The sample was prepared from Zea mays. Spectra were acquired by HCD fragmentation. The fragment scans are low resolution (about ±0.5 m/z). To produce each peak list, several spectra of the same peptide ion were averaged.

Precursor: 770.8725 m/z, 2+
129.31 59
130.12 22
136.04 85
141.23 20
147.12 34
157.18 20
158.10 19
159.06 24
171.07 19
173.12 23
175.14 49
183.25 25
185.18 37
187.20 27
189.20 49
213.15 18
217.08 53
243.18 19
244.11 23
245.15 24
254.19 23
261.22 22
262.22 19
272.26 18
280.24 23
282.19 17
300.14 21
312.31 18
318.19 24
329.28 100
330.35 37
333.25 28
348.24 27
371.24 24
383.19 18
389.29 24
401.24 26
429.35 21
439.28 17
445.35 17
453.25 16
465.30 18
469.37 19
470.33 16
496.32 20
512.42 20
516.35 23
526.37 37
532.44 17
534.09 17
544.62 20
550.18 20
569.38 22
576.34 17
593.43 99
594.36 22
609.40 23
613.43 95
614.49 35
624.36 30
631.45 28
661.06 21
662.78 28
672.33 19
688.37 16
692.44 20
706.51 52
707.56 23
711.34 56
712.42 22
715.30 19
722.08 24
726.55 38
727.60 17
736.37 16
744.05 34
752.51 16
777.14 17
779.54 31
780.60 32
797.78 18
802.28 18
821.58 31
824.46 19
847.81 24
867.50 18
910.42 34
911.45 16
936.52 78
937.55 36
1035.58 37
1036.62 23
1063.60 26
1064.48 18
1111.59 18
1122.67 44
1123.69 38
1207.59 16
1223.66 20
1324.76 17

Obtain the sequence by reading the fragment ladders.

With m/z 770.8725 and charge 2+, the precursor has a neutral mass of 1539.730 Da.

y ladder as read from the C-terminus, with water plus a proton (19.018) as the base:
y1 147.12: +128.10 = K/Q
y 333.25: +186.13 = a gap consistent with W, or A + D, or E + G, or S + V
y 496.32: +163.07 = Y
y 593.43: +97.11 = P
y 706.51: +113.08 = L/I
y 821.58: +115.07 = D
y 936.52: +114.94 = D
y 1035.58: +99.06 = V
y 1122.67: +87.09 = S
y 1223.66: +100.99 = T
y 1324.76: +101.10 = T
Step from the last y ion to MH+: 215.98 = a gap consistent with C + L/I, or D + T, or E + S

b ladder, starting at 1.007 for a proton, read from the N-terminus:
b2 217.08: +216.07 = a gap consistent with C + L/I, or D + T, or E + S
b3 318.19: +101.11 = T

Combined: [216.07]TTSVDDLPY[186.13](K/Q). These steps give only the mass of each gap. L = Leu or Ile.

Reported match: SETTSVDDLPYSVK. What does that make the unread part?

Gap 216.07 -> SE (216.075)
Gap 186.13 -> SV (186.100)
Calculated mass 1539.730 Da; observed 1539.730 Da.

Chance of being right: 99%
Labelled peaks: {"136.04": "Imm-Y", "147.12": "y1", "189.20": "a2", "217.08": "b2", "300.14": "b3-H2O", "318.19": "b3", "333.25": "y3", "401.24": "b4-H2O", "496.32": "y4", "576.34": "y5-NH3", "593.43": "y5", "594.36": "y5 13C", "706.51": "y6", "707.56": "y6 13C", "821.58": "y7", "936.52": "y8", "937.55": "y8 13C", "1035.58": "y9", "1036.62": "y9 13C", "1122.67": "y10", "1123.69": "y10 13C", "1223.66": "y11", "1324.76": "y12"}